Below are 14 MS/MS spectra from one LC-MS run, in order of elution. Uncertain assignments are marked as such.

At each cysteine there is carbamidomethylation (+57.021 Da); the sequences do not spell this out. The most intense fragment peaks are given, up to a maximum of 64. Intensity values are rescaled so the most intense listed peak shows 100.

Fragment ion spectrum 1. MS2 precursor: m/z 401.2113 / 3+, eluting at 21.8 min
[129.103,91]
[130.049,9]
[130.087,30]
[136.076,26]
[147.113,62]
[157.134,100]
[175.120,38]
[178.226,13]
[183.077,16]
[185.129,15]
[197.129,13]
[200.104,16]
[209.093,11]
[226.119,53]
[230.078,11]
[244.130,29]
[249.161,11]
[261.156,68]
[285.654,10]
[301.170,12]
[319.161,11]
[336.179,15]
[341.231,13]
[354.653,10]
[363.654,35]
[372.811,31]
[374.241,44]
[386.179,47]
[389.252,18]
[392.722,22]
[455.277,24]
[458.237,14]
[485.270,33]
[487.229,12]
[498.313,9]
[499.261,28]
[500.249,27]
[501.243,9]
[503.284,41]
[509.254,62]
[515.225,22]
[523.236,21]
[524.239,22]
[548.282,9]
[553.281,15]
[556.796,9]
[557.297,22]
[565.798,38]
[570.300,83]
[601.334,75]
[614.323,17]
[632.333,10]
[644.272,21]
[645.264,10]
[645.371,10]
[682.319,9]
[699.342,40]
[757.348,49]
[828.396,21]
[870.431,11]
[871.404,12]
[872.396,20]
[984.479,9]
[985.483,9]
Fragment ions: y1 147.113; y2 261.156; y3 374.241; y4 503.284; y5 632.333; y8++ 509.254; y9++ 565.798; b2 185.129; b3 341.231; b4 455.277; b5 570.300; b5++ 285.654; b6 699.342; b7 828.396; y1-H2O 129.103; y1-NH3 130.087; y2-NH3 244.130; y4-H2O 485.270; y5-H2O 614.323; y8-H2O++ 500.249; y9-H2O++ 556.796; b5-NH3 553.281; b6-NH3 682.319; a2 157.134; internal-ND 230.078; internal-RND 386.179; internal-IRND 499.261; internal-RNDE 515.225
Top hit: AIRNDEELNK (very strong)
Precursor neutral mass: 1200.612 Da

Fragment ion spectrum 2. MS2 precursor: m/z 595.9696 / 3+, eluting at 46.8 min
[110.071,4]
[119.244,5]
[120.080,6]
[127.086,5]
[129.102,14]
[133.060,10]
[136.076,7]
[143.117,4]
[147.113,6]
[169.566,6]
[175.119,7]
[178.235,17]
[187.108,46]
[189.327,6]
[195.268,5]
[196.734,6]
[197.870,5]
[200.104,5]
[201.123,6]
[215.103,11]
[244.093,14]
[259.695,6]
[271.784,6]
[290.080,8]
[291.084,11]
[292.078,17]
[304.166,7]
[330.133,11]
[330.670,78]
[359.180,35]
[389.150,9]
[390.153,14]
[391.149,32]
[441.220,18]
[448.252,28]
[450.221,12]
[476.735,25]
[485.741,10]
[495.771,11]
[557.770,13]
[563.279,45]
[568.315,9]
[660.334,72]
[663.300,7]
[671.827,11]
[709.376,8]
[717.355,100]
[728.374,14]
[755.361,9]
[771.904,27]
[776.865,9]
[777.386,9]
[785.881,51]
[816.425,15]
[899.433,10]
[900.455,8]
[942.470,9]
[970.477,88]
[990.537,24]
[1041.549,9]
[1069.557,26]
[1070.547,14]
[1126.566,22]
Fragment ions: y1 175.119; y4 448.252; y5 563.279; y6 660.334; y6++ 330.670; y7 717.355; y7++ 359.180; y8 816.425; y15++ 771.904; b2 244.093; b8 899.433; b8++ 450.221; b9 970.477; b9++ 485.741; b11 1126.566; b8-H2O++ 441.220; b9-H2O++ 476.735; internal-SV 187.108; imm(F) 120.080
Top hit: DQPRPAFSAVGPN[+0.9840]SVSR (very strong)
Precursor neutral mass: 1784.887 Da

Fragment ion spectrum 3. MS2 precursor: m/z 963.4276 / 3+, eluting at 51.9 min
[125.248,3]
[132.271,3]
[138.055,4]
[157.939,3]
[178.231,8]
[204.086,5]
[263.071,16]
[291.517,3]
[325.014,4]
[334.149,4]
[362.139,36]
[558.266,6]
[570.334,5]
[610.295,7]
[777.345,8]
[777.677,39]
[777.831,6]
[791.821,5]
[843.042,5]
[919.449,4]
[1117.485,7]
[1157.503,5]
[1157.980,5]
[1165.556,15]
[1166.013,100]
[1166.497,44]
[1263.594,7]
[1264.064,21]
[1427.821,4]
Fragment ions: y5 610.295; y13++ 791.821; y19++ 1117.485; y20++ 1166.013; y22++ 1264.064; b2 263.071; b3 362.139; b5 558.266; y20-NH3++ 1157.503
Top hit: M[+15.9949]DVPVPPEQTPVPQDCYHGN[+0.9840]GQSYR (strong)
Precursor neutral mass: 2887.261 Da

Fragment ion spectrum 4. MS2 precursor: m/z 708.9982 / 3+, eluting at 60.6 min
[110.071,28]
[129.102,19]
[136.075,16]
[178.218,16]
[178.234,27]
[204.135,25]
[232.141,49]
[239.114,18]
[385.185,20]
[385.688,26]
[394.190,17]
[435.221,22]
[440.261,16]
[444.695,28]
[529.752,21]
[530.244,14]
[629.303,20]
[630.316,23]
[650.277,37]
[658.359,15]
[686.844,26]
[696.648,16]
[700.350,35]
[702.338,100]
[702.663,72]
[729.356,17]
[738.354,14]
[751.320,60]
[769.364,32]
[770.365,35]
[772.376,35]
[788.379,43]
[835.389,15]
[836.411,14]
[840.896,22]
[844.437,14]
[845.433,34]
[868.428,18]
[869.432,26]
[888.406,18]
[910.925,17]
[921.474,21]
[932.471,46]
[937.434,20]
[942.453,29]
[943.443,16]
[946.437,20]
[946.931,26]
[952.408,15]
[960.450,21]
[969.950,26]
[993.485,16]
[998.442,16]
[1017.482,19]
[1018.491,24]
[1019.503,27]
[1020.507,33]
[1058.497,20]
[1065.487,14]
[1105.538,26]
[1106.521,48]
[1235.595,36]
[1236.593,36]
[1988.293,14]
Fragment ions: y2 232.141; y6 650.277; y7 751.320; y8++ 444.695; y10 1058.497; y10++ 529.752; y13++ 772.376; y14++ 840.896; b7 952.408; b8 1065.487; b10 1235.595; b11++ 686.844; b16++ 946.437; y16-H2O++ 960.450; b16-H2O++ 937.434; prec-H2O+++ 702.338; prec-NH3+++ 702.663; imm(H) 110.071; b16++ M+1 946.931; b10 M+1 1236.593
Top hit: GQEQHWWIGLHTSESDGR at M+2 (strong)
Precursor neutral mass: 2123.973 Da (M+2 peak)

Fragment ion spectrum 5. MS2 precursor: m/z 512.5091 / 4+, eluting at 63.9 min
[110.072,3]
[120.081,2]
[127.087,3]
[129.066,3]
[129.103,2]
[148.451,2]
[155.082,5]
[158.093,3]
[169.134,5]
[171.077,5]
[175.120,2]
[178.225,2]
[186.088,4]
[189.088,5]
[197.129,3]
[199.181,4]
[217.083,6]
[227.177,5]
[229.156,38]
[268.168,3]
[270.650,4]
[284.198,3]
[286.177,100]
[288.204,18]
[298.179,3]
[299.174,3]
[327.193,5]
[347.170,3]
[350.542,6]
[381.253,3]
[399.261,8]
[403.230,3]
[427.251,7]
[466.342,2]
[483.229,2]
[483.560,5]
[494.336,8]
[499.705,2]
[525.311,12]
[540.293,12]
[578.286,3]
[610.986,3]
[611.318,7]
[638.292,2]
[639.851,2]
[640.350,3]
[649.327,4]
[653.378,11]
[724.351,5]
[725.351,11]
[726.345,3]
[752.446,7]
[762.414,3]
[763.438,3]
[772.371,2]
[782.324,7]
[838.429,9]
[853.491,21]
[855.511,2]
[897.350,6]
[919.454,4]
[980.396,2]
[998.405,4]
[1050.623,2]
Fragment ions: y1 175.120; y2 288.204; y3 403.230; y4 540.293; y4++ 270.650; y5 653.378; y5++ 327.193; y6 752.446; y7 853.491; y7++ 427.251; y9++ 525.311; y9+++ 350.542; y12++ 639.851; y17+++ 610.986; y18+++ 649.327; b2 217.083; b6 638.292; b10 998.405; b10++ 499.705; y1-NH3 158.093; b10-H2O 980.396; a2 189.088; internal-PVT 298.179; imm(H) 110.072; y12++ M+1 640.350
Top hit: TDGLHNMGGDPVTVIHDIR (very strong)
Precursor neutral mass: 2046.007 Da

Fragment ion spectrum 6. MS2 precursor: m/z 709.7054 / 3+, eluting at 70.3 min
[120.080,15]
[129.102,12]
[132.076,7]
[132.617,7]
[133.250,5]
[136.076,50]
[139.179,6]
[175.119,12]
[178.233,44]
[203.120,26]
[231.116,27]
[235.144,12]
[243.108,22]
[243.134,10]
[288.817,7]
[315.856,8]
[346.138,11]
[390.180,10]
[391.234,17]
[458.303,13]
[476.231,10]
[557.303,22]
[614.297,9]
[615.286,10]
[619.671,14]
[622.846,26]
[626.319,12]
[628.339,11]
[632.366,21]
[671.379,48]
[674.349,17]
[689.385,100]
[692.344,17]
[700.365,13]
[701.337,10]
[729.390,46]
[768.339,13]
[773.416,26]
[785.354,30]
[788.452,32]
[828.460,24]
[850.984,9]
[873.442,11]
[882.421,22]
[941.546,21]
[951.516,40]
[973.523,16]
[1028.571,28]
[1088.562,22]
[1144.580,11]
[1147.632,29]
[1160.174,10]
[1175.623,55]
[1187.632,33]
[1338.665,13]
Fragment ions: y4 458.303; y6 632.366; y7 689.385; y8 788.452; y9 951.516; y11 1147.632; y12++ 622.846; y13++ 671.379; b2 243.134; b5 614.297; b7 785.354; b8 882.421; b12 1338.665; y1-H2O 129.102; b7-NH3 768.339; internal-PPPV 391.234; imm(Y) 136.076
Top hit: LEGWQGNPPPVYVGSSPTLK at M+1 (very strong)
Precursor neutral mass: 2126.094 Da (M+1 peak)

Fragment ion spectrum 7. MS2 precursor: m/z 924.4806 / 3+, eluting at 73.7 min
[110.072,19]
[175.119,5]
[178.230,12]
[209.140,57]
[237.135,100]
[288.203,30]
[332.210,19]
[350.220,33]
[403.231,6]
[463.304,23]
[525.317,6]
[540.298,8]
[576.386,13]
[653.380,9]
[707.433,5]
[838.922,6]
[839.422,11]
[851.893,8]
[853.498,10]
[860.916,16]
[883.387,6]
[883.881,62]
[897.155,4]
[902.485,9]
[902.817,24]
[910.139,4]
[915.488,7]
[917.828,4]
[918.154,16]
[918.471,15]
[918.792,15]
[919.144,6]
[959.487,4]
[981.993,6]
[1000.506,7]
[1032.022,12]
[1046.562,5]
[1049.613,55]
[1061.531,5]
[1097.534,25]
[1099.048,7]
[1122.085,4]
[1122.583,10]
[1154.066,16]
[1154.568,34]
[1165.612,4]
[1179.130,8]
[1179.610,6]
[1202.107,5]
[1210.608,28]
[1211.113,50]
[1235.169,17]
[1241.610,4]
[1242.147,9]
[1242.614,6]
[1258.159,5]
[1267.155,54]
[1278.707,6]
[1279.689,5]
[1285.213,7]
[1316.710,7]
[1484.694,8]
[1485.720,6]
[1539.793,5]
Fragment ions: y1 175.119; y2 288.203; y3 403.231; y4 540.298; y5 653.380; y7 853.498; y9 1049.613; y9++ 525.317; y15++ 838.922; y19++ 1032.022; y20++ 1097.534; y21++ 1154.066; y22++ 1210.608; y23++ 1267.155; b2 237.135; b3 350.220; b4 463.304; b5 576.386; b6 707.433; b16++ 860.916; b23++ 1241.610; y22-NH3++ 1202.107; y23-H2O++ 1258.159; b3-H2O 332.210; b16-H2O++ 851.893; b19-H2O++ 1000.506; a2 209.140; prec-CH4SO+++ 902.485; imm(H) 110.072; y15++ M+1 839.422; prec-CH4SO+++ M+1 902.817; y21++ M+1 1154.568; y22++ M+1 1211.113
Top hit: HVIIIMTDGLHNM[+15.9949]GGDPVTVIHDIR at M+2 (very strong)
Precursor neutral mass: 2770.420 Da (M+2 peak)

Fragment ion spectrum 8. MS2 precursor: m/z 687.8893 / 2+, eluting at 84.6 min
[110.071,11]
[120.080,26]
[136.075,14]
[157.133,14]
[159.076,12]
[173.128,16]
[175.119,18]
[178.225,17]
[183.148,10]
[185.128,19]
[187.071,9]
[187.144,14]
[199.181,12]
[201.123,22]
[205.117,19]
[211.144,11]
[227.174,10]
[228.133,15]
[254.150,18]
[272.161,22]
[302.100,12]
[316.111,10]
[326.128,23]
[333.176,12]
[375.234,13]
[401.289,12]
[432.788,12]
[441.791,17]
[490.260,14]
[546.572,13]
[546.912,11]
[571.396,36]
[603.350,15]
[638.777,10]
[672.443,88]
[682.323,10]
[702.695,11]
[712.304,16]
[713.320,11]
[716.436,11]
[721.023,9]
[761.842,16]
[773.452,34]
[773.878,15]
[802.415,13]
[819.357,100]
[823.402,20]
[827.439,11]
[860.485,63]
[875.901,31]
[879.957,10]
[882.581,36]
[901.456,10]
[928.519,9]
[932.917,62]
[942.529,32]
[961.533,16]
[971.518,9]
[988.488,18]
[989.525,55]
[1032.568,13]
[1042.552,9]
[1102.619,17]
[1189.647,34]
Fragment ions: y1 175.119; y3 375.234; y4 490.260; y5 603.350; y6 716.436; y7 773.452; y8 860.485; y9 989.525; y10 1102.619; y11 1189.647; b2 185.128; b3 272.161; y9-H2O 971.518; b3-H2O 254.150; a2 157.133
Top hit: LASLESGLLDSLR at M+1 (very strong)
Precursor neutral mass: 1373.764 Da (M+1 peak)

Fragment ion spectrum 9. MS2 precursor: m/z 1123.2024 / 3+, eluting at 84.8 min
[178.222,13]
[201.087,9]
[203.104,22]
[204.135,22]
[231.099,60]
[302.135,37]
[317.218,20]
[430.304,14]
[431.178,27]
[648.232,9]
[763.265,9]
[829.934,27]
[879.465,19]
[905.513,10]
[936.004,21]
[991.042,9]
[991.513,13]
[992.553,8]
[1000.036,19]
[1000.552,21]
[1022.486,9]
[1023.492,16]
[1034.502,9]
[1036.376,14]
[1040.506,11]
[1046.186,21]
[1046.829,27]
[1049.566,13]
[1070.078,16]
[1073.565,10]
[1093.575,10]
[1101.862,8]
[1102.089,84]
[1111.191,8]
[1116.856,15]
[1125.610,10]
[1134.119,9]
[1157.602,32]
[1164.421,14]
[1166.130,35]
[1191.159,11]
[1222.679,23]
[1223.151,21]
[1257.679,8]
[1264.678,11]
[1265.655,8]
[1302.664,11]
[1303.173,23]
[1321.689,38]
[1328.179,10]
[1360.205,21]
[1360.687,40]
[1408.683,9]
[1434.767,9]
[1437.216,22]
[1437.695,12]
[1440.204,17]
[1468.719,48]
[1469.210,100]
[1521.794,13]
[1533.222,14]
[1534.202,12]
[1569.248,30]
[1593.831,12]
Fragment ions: y2 204.135; y3 317.218; y4 430.304; y9 905.513; y10 992.553; y11 1049.566; y14 1264.678; y15 1321.689; y16 1434.767; y17 1521.794; y18++ 829.934; y19++ 879.465; y20++ 936.004; y21++ 1000.036; y22++ 1073.565; y23++ 1102.089; y24++ 1166.130; y26++ 1302.664; y27++ 1360.205; y28++ 1440.204; y29++ 1468.719; y30++ 1533.222; y30+++ 1022.486; b2 231.099; b3 302.135; b4 431.178; b6 648.232; b7 763.265; b9 1036.376; b10 1164.421; y15-CH4SO 1257.679; y21-H2O++ 991.042; y21-NH3++ 991.513; y23-CH4SO++ 1070.078; y23-NH3++ 1093.575; y24-CH4SO++ 1134.119; y24-NH3++ 1157.602; y27-CH4SO++ 1328.179; a2 203.104; prec-H2O+++ 1116.856; internal-EA 201.087; y26++ M+1 1303.173; y29++ M+1 1469.210
Top hit: TEAEGCDCLQGFQLVHSLGGGTGSGM[+15.9949]GTLLLGK at M+1 (very strong)
Precursor neutral mass: 3366.585 Da (M+1 peak)

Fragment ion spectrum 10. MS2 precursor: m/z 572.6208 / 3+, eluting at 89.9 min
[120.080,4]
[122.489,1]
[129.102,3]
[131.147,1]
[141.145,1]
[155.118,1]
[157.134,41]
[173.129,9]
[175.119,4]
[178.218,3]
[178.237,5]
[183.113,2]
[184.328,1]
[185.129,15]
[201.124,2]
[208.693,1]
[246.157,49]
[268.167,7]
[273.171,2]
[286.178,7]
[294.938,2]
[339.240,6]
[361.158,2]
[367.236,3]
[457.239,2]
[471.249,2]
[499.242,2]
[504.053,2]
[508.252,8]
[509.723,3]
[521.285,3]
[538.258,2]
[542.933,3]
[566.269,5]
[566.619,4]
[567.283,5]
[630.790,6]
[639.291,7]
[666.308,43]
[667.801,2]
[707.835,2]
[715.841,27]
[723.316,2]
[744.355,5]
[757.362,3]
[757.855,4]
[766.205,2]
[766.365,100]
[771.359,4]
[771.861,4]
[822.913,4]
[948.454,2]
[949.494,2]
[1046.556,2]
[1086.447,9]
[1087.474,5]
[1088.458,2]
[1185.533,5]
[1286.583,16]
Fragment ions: none made
Top hit: no reliable match
Precursor neutral mass: 1714.841 Da

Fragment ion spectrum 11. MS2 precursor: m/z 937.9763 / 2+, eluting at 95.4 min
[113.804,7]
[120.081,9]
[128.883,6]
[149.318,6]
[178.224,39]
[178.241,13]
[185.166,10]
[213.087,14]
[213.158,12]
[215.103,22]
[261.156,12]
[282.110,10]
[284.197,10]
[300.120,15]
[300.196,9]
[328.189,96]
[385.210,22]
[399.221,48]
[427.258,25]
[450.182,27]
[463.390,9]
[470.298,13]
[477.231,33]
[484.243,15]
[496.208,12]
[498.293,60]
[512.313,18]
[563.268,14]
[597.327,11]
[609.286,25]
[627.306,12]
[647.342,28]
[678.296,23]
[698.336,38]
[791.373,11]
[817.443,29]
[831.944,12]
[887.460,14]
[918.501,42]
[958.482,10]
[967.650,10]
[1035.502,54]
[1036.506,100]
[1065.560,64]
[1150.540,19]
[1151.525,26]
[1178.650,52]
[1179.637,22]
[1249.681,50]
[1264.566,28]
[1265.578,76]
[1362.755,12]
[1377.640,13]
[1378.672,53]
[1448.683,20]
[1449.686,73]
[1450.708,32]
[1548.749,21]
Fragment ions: y3 450.182; y4 563.268; y5 678.296; y6 791.373; y8 1035.502; y9 1150.540; y10 1264.566; y11 1377.640; y12 1448.683; b2 215.103; b3 328.189; b4 427.258; b5 498.293; b11-H2O 1179.637; a3 300.196; a5 470.298; internal-IVA 284.197; imm(F) 120.081
Top hit: VDIVAINDPFIDLHYM (very strong)
Precursor neutral mass: 1873.938 Da

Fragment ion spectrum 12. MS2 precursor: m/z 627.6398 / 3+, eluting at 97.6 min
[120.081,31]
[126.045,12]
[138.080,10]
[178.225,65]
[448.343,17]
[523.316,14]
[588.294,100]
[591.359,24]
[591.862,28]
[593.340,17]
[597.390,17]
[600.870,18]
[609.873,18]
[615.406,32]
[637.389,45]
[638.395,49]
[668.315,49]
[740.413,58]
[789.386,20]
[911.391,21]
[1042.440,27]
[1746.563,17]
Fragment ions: y5 593.340; y6 740.413; y13++ 789.386; b8 911.391; b9 1042.440; imm(F) 120.081
Top hit: FGVEQNVDMVFASFIR plus a sodium ion in place of a proton (+21.982 Da), site not determined (weak)
Precursor neutral mass: 1879.898 Da

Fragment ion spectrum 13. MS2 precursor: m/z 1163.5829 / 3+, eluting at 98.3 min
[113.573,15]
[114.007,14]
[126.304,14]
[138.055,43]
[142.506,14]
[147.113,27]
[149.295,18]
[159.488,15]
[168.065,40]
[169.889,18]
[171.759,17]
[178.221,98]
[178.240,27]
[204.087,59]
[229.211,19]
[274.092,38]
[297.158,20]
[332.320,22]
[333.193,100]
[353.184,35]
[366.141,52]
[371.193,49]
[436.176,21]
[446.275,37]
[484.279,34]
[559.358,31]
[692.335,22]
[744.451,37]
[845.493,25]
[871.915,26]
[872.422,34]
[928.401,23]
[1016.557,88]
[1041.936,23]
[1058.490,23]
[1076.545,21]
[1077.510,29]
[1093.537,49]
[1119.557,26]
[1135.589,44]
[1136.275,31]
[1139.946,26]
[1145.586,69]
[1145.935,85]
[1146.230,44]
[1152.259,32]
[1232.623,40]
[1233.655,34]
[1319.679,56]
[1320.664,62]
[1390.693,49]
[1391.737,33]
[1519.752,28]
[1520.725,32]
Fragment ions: y1 147.113; y2 333.193; y3 446.275; y4 559.358; y6 744.451; y7 845.493; y9 1016.557; y10 1145.586; y11 1232.623; y12 1319.679; y13 1390.693; y14 1519.752; b3 371.193; b4 484.279; b9 1093.537; b3-H2O 353.184
Top hit: ELQLQGFNYGPYFQGILEASSEGNTGQLLWK at M+1 (very strong)
Precursor neutral mass: 3487.727 Da (M+1 peak)

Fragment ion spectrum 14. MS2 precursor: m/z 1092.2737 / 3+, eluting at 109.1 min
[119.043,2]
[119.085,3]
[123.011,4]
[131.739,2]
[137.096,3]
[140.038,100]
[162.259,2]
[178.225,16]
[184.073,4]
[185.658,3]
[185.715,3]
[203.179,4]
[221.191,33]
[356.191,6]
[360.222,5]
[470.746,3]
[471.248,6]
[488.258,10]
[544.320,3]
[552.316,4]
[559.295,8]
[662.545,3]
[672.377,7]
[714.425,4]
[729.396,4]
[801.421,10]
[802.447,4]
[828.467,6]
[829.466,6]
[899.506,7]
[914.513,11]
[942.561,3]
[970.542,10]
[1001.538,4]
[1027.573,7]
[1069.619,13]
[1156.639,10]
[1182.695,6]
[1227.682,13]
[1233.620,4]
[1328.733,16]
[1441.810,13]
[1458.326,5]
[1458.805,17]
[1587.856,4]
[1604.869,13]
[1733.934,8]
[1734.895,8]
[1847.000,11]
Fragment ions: y27++ 1458.805; b5 356.191; b7 552.316; b9 828.467; b10 899.506; b11 970.542; b12 1069.619; b13 1182.695; b9 M+1 829.466
Top hit: VGAGAPVYLAAVLEYLTAEILELAGNAARNNK at M+3 (strong)
Precursor neutral mass: 3273.799 Da (M+3 peak)

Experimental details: Peptides were generated by digestion with trypsin. Spectra were acquired by HCD fragmentation; the instrument was Orbitrap Fusion Lumos.